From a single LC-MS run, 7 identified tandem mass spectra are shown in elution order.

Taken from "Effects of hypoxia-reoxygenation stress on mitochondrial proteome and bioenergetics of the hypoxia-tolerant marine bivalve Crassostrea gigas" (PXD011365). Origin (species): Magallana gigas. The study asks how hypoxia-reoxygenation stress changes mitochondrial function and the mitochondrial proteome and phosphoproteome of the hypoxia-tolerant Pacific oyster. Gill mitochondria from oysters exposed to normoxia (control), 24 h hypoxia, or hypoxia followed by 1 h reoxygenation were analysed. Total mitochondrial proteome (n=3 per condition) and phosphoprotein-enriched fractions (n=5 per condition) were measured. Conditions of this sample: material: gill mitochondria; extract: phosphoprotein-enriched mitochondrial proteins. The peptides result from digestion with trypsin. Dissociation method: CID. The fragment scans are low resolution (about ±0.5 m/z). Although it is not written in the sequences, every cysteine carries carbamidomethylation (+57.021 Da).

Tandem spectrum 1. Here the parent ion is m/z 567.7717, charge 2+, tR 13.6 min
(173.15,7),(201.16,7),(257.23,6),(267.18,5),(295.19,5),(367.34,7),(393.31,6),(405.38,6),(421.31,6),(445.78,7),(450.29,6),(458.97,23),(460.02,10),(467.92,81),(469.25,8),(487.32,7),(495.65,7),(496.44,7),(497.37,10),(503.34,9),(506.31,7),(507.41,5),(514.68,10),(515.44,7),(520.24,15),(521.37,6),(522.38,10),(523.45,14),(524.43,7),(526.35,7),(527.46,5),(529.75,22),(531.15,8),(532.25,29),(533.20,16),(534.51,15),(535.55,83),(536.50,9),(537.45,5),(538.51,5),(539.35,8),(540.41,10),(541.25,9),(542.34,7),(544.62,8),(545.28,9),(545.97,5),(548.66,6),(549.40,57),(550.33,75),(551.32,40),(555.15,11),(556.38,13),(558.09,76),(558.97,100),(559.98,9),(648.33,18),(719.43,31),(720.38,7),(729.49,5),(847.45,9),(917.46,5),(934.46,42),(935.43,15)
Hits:
  SISQAQDTER	secure, 99%
Modified residues: none | Calculated mass: 1133.5313 Da | Precursor mass error: -2.1 ppm | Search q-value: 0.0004 | Residues the ladder does not order: S1-I2, T8-R10
Fragment annotation:
(173.15,7) a2,(201.16,7) b2,(257.23,6) unassigned,(267.18,5) unassigned,(295.19,5) unassigned,(367.34,7) unassigned,(393.31,6) unassigned,(405.38,6) y3,(421.31,6) unassigned,(445.78,7) unassigned,(450.29,6) unassigned,(458.97,23) y8-H2O²⁺,(460.02,10) unassigned,(467.92,81) y8²⁺,(469.25,8) b5-H2O,(487.32,7) b5,(495.65,7) unassigned,(496.44,7) unassigned,(497.37,10) unassigned,(503.34,9) y4-NH3,(506.31,7) unassigned,(507.41,5) unassigned,(514.68,10) unassigned,(515.44,7) unassigned,(520.24,15) y4,(521.37,6) y4+i,(522.38,10) unassigned,(523.45,14) unassigned,(524.43,7) unassigned,(526.35,7) unassigned,(527.46,5) unassigned,(529.75,22) unassigned,(531.15,8) unassigned,(532.25,29) unassigned,(533.20,16) unassigned,(534.51,15) unassigned,(535.55,83) unassigned,(536.50,9) unassigned,(537.45,5) unassigned,(538.51,5) unassigned,(539.35,8) unassigned,(540.41,10) unassigned,(541.25,9) unassigned,(542.34,7) unassigned,(544.62,8) unassigned,(545.28,9) unassigned,(545.97,5) unassigned,(548.66,6) unassigned,(549.40,57) unassigned,(550.33,75) unassigned,(551.32,40) unassigned,(555.15,11) unassigned,(556.38,13) unassigned,(558.09,76) unassigned,(558.97,100) precursor-H2O²⁺,(559.98,9) unassigned,(648.33,18) y5,(719.43,31) y6,(720.38,7) y6+i,(729.49,5) unassigned,(847.45,9) y7,(917.46,5) y8-NH3,(934.46,42) y8,(935.43,15) y8+i

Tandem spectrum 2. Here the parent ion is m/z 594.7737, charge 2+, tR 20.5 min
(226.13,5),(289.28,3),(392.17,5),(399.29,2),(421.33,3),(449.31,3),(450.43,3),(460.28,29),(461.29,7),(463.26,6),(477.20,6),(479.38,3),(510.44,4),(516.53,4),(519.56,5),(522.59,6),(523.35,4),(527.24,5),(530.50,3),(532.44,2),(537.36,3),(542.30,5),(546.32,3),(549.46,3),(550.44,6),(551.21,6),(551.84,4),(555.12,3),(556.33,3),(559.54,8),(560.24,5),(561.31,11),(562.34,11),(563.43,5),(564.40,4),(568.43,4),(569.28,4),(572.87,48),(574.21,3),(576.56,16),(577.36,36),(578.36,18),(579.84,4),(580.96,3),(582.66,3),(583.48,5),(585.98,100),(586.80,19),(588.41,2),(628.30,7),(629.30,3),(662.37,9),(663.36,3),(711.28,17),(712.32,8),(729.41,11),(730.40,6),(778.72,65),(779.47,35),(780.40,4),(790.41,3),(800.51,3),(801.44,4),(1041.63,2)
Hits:
  (pyro)-QSAEQTTPESK	probable, 90%
Modified residues: cyclisation to pyroglutamate on the N-terminus | Calculated mass: 1187.5306 Da | Precursor mass error: +1.9 ppm | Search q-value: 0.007 | Species: Magallana gigas | Residues the ladder does not order: Q1-E4, P8-K11
Fragment annotation:
(226.13,5) unassigned,(289.28,3) unassigned,(392.17,5) unassigned,(399.29,2) b4,(421.33,3) unassigned,(449.31,3) unassigned,(450.43,3) unassigned,(460.28,29) y4,(461.29,7) y4+i,(463.26,6) unassigned,(477.20,6) unassigned,(479.38,3) unassigned,(510.44,4) unassigned,(516.53,4) unassigned,(519.56,5) unassigned,(522.59,6) unassigned,(523.35,4) unassigned,(527.24,5) b5,(530.50,3) unassigned,(532.44,2) unassigned,(537.36,3) unassigned,(542.30,5) unassigned,(546.32,3) unassigned,(549.46,3) unassigned,(550.44,6) unassigned,(551.21,6) unassigned,(551.84,4) unassigned,(555.12,3) unassigned,(556.33,3) unassigned,(559.54,8) unassigned,(560.24,5) unassigned,(561.31,11) y5,(562.34,11) unassigned,(563.43,5) unassigned,(564.40,4) unassigned,(568.43,4) unassigned,(569.28,4) unassigned,(572.87,48) unassigned,(574.21,3) unassigned,(576.56,16) unassigned,(577.36,36) unassigned,(578.36,18) unassigned,(579.84,4) unassigned,(580.96,3) unassigned,(582.66,3) unassigned,(583.48,5) unassigned,(585.98,100) precursor-H2O²⁺,(586.80,19) unassigned,(588.41,2) unassigned,(628.30,7) b6,(629.30,3) b6+i,(662.37,9) y6,(663.36,3) y6+i,(711.28,17) b7-H2O,(712.32,8) unassigned,(729.41,11) b7,(730.40,6) b7+i,(778.72,65) unassigned,(779.47,35) unassigned,(780.40,4) unassigned,(790.41,3) y7,(800.51,3) unassigned,(801.44,4) unassigned,(1041.63,2) unassigned

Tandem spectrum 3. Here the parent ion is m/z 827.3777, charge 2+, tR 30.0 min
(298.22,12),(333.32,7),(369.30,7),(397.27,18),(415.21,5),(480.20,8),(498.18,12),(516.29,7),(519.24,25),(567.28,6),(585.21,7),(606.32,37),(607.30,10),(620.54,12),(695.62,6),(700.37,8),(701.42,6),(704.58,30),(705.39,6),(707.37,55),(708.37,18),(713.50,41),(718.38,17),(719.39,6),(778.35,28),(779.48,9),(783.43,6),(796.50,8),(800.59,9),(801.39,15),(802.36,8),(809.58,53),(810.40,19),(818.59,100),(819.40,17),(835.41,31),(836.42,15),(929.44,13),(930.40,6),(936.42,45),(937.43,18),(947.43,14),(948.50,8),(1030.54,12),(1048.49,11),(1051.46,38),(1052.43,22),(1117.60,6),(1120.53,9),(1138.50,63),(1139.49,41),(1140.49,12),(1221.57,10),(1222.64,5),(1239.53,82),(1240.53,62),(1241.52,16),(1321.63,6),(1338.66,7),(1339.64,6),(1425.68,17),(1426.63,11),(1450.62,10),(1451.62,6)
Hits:
  VESVTSDTGATSGEEGK	secure, 99%
Modified residues: none | Calculated mass: 1652.7377 Da | Precursor mass error: +1.9 ppm | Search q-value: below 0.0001 | Residues the ladder does not order: V1-E2, G13-E14, G16-K17
Fragment annotation:
(298.22,12) b3-H2O,(333.32,7) y3,(369.30,7) unassigned,(397.27,18) b4-H2O,(415.21,5) b4,(480.20,8) unassigned,(498.18,12) b5-H2O,(516.29,7) b5,(519.24,25) y5,(567.28,6) unassigned,(585.21,7) b6-H2O,(606.32,37) y6,(607.30,10) y6+i,(620.54,12) y13²⁺,(695.62,6) unassigned,(700.37,8) b7-H2O,(701.42,6) unassigned,(704.58,30) y15-H2O²⁺,(705.39,6) unassigned,(707.37,55) y7,(708.37,18) y7+i,(713.50,41) y15²⁺,(718.38,17) b7,(719.39,6) b7+i,(778.35,28) y8,(779.48,9) y8+i,(783.43,6) unassigned,(796.50,8) unassigned,(800.59,9) unassigned,(801.39,15) b8-H2O,(802.36,8) b8-H2O+i,(809.58,53) unassigned,(810.40,19) unassigned,(818.59,100) precursor-H2O²⁺,(819.40,17) unassigned,(835.41,31) y9,(836.42,15) y9+i,(929.44,13) b10-H2O,(930.40,6) b10-H2O+i,(936.42,45) y10,(937.43,18) y10+i,(947.43,14) b10,(948.50,8) b10+i,(1030.54,12) b11-H2O,(1048.49,11) b11,(1051.46,38) y11,(1052.43,22) y11+i,(1117.60,6) b12-H2O,(1120.53,9) y12-H2O,(1138.50,63) y12,(1139.49,41) y12+i,(1140.49,12) unassigned,(1221.57,10) y13-H2O,(1222.64,5) y13-H2O+i,(1239.53,82) y13,(1240.53,62) y13+i,(1241.52,16) unassigned,(1321.63,6) unassigned,(1338.66,7) y14,(1339.64,6) y14+i,(1425.68,17) y15,(1426.63,11) y15+i,(1450.62,10) b15,(1451.62,6) b15+i

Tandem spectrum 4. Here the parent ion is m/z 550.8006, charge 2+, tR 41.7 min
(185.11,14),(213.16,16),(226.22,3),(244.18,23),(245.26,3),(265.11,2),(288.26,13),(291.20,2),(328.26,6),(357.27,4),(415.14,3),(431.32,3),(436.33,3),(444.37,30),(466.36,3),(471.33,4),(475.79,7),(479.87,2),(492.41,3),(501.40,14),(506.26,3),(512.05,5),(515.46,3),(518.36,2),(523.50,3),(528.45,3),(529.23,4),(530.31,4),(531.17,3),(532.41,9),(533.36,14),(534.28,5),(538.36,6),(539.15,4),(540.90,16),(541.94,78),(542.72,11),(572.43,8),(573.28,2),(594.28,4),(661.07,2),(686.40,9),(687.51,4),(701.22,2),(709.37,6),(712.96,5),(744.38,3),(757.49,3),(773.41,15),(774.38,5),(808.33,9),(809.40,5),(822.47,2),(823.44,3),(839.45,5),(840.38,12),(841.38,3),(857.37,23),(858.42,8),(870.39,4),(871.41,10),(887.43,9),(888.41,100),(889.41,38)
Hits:
  VLDSNTNLPK	secure, 99%
Modified residues: none | Calculated mass: 1099.5873 Da | Precursor mass error: -0.6 ppm | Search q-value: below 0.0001 | Residues the ladder does not order: P9-K10
Fragment annotation:
(185.11,14) a2,(213.16,16) b2,(226.22,3) y2-H2O,(244.18,23) y2,(245.26,3) unassigned,(265.11,2) unassigned,(288.26,13) unassigned,(291.20,2) unassigned,(328.26,6) b3,(357.27,4) y3,(415.14,3) b4,(431.32,3) unassigned,(436.33,3) unassigned,(444.37,30) unassigned,(466.36,3) unassigned,(471.33,4) y4,(475.79,7) unassigned,(479.87,2) unassigned,(492.41,3) unassigned,(501.40,14) y9²⁺,(506.26,3) unassigned,(512.05,5) unassigned,(515.46,3) unassigned,(518.36,2) unassigned,(523.50,3) unassigned,(528.45,3) unassigned,(529.23,4) b5,(530.31,4) unassigned,(531.17,3) unassigned,(532.41,9) unassigned,(533.36,14) unassigned,(534.28,5) unassigned,(538.36,6) unassigned,(539.15,4) unassigned,(540.90,16) unassigned,(541.94,78) precursor-H2O²⁺,(542.72,11) unassigned,(572.43,8) y5,(573.28,2) y5+i,(594.28,4) unassigned,(661.07,2) unassigned,(686.40,9) y6,(687.51,4) y6+i,(701.22,2) unassigned,(709.37,6) unassigned,(712.96,5) unassigned,(744.38,3) b7,(757.49,3) unassigned,(773.41,15) y7,(774.38,5) y7+i,(808.33,9) unassigned,(809.40,5) unassigned,(822.47,2) unassigned,(823.44,3) unassigned,(839.45,5) b8-H2O,(840.38,12) b8-NH3,(841.38,3) b8-NH3+i,(857.37,23) b8,(858.42,8) b8+i,(870.39,4) y8-H2O,(871.41,10) y8-NH3,(887.43,9) unassigned,(888.41,100) y8,(889.41,38) y8+i

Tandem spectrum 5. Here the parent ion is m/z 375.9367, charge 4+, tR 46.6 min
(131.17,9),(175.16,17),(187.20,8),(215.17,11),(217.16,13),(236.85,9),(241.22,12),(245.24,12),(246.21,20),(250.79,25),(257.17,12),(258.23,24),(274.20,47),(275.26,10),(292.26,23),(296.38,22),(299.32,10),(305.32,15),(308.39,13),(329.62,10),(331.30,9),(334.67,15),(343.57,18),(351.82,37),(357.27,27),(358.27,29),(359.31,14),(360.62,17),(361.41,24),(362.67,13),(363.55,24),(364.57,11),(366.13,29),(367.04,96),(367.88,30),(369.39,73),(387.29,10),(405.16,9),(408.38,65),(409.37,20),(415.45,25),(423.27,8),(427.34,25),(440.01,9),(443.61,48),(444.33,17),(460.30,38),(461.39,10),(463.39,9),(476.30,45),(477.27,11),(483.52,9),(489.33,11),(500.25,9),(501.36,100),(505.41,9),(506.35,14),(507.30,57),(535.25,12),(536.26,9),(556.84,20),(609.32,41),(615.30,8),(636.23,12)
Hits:
  TRIEDALM(ox)NHER	probable, 90%
Modified residues: oxidation on M8 | Calculated mass: 1499.7151 Da | Precursor mass error: +1.7 ppm | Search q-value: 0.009 | Residues the ladder does not order: T1-R2, I3-E4, M8-E11
Fragment annotation:
(131.17,9) unassigned,(175.16,17) y1,(187.20,8) unassigned,(215.17,11) unassigned,(217.16,13) unassigned,(236.85,9) unassigned,(241.22,12) unassigned,(245.24,12) unassigned,(246.21,20) unassigned,(250.79,25) b4²⁺,(257.17,12) unassigned,(258.23,24) b2,(274.20,47) unassigned,(275.26,10) unassigned,(292.26,23) unassigned,(296.38,22) unassigned,(299.32,10) unassigned,(305.32,15) unassigned,(308.39,13) b5²⁺,(329.62,10) unassigned,(331.30,9) unassigned,(334.67,15) unassigned,(343.57,18) unassigned,(351.82,37) y5²⁺,(357.27,27) unassigned,(358.27,29) unassigned,(359.31,14) unassigned,(360.62,17) unassigned,(361.41,24) unassigned,(362.67,13) unassigned,(363.55,24) unassigned,(364.57,11) unassigned,(366.13,29) unassigned,(367.04,96) unassigned,(367.88,30) unassigned,(369.39,73) unassigned,(387.29,10) unassigned,(405.16,9) unassigned,(408.38,65) y6²⁺,(409.37,20) unassigned,(415.45,25) unassigned,(423.27,8) unassigned,(427.34,25) unassigned,(440.01,9) unassigned,(443.61,48) y7²⁺,(444.33,17) unassigned,(460.30,38) unassigned,(461.39,10) unassigned,(463.39,9) unassigned,(476.30,45) unassigned,(477.27,11) unassigned,(483.52,9) unassigned,(489.33,11) unassigned,(500.25,9) b4,(501.36,100) y8²⁺,(505.41,9) unassigned,(506.35,14) unassigned,(507.30,57) unassigned,(535.25,12) unassigned,(536.26,9) unassigned,(556.84,20) unassigned,(609.32,41) unassigned,(615.30,8) b5,(636.23,12) unassigned

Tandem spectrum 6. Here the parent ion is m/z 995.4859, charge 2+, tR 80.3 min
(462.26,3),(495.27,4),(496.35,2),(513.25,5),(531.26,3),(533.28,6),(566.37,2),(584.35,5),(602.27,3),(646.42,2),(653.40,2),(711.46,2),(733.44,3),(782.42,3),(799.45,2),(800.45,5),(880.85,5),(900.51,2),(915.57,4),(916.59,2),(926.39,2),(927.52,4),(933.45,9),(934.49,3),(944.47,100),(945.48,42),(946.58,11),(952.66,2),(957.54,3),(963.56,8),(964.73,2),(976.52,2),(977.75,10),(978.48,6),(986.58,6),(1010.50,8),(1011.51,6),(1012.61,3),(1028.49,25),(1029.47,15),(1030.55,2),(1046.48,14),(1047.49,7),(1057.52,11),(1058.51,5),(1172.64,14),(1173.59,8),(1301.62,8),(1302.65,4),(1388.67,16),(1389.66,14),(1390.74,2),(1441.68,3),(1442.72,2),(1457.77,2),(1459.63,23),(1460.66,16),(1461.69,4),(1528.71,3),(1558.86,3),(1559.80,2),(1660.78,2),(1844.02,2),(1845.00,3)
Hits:
  TQTTVASEDIPNSLADAEK	secure, 99%
Modified residues: none | Calculated mass: 1988.9538 Da | Precursor mass error: +1.7 ppm | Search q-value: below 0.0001 | Residues the ladder does not order: T1-Q2, P11-N12, D16-K19
Fragment annotation:
(462.26,3) y4,(495.27,4) unassigned,(496.35,2) unassigned,(513.25,5) b5-H2O,(531.26,3) b5,(533.28,6) y5,(566.37,2) unassigned,(584.35,5) b6-H2O,(602.27,3) b6,(646.42,2) y6,(653.40,2) unassigned,(711.46,2) unassigned,(733.44,3) y7,(782.42,3) unassigned,(799.45,2) unassigned,(800.45,5) b8-H2O,(880.85,5) y17²⁺,(900.51,2) unassigned,(915.57,4) unassigned,(916.59,2) unassigned,(926.39,2) y9-H2O,(927.52,4) y9-NH3,(933.45,9) b9,(934.49,3) b9+i,(944.47,100) y9,(945.48,42) y9+i,(946.58,11) unassigned,(952.66,2) unassigned,(957.54,3) unassigned,(963.56,8) unassigned,(964.73,2) unassigned,(976.52,2) unassigned,(977.75,10) unassigned,(978.48,6) unassigned,(986.58,6) precursor-H2O²⁺,(1010.50,8) unassigned,(1011.51,6) unassigned,(1012.61,3) unassigned,(1028.49,25) b10-H2O,(1029.47,15) unassigned,(1030.55,2) unassigned,(1046.48,14) b10,(1047.49,7) b10+i,(1057.52,11) y10,(1058.51,5) y10+i,(1172.64,14) y11,(1173.59,8) y11+i,(1301.62,8) y12,(1302.65,4) y12+i,(1388.67,16) y13,(1389.66,14) y13+i,(1390.74,2) unassigned,(1441.68,3) y14-H2O,(1442.72,2) unassigned,(1457.77,2) b14,(1459.63,23) y14,(1460.66,16) y14+i,(1461.69,4) unassigned,(1528.71,3) b15,(1558.86,3) y15,(1559.80,2) y15+i,(1660.78,2) unassigned,(1844.02,2) unassigned,(1845.00,3) unassigned

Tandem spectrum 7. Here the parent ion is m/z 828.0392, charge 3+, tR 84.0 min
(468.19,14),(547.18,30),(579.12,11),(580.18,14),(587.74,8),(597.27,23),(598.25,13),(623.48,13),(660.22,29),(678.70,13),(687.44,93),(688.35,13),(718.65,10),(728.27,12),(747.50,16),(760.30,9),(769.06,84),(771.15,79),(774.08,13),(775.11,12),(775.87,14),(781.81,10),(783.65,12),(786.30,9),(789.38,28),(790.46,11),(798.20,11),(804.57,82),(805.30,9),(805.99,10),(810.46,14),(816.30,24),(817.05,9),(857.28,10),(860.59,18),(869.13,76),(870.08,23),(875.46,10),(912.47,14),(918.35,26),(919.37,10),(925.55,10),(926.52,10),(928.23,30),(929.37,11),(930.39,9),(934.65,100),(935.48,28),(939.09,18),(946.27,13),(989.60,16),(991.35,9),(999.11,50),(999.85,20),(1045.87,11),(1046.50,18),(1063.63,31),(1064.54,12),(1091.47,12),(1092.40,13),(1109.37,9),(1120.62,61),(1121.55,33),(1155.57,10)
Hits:
  ELNEEMEAYKAQQEELDEQR	secure, 99%
Modified residues: none | Calculated mass: 2481.0966 Da | Precursor mass error: -0.3 ppm | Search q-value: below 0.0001 | Residues the ladder does not order: E1-L2, K10-Q12, D17-R20
Fragment annotation:
(468.19,14) b4-H2O,(547.18,30) y4,(579.12,11) unassigned,(580.18,14) unassigned,(587.74,8) unassigned,(597.27,23) unassigned,(598.25,13) unassigned,(623.48,13) y10²⁺ or y15³⁺,(660.22,29) y5,(678.70,13) unassigned,(687.44,93) y11²⁺,(688.35,13) unassigned,(718.65,10) unassigned,(728.27,12) b6-H2O,(747.50,16) unassigned,(760.30,9) unassigned,(769.06,84) y12²⁺,(771.15,79) unassigned,(774.08,13) unassigned,(775.11,12) unassigned,(775.87,14) unassigned,(781.81,10) unassigned,(783.65,12) unassigned,(786.30,9) unassigned,(789.38,28) y6,(790.46,11) y6+i,(798.20,11) unassigned,(804.57,82) y13²⁺,(805.30,9) unassigned,(805.99,10) unassigned,(810.46,14) unassigned,(816.30,24) unassigned,(817.05,9) unassigned,(857.28,10) b7-H2O,(860.59,18) unassigned,(869.13,76) y14²⁺,(870.08,23) unassigned,(875.46,10) unassigned,(912.47,14) unassigned,(918.35,26) y7,(919.37,10) y7+i,(925.55,10) unassigned,(926.52,10) unassigned,(928.23,30) unassigned,(929.37,11) unassigned,(930.39,9) unassigned,(934.65,100) y15²⁺,(935.48,28) unassigned,(939.09,18) unassigned,(946.27,13) b8,(989.60,16) unassigned,(991.35,9) unassigned,(999.11,50) y16²⁺,(999.85,20) unassigned,(1045.87,11) unassigned,(1046.50,18) y8,(1063.63,31) y17²⁺,(1064.54,12) unassigned,(1091.47,12) unassigned,(1092.40,13) b9-NH3,(1109.37,9) b9,(1120.62,61) y18²⁺,(1121.55,33) unassigned,(1155.57,10) unassigned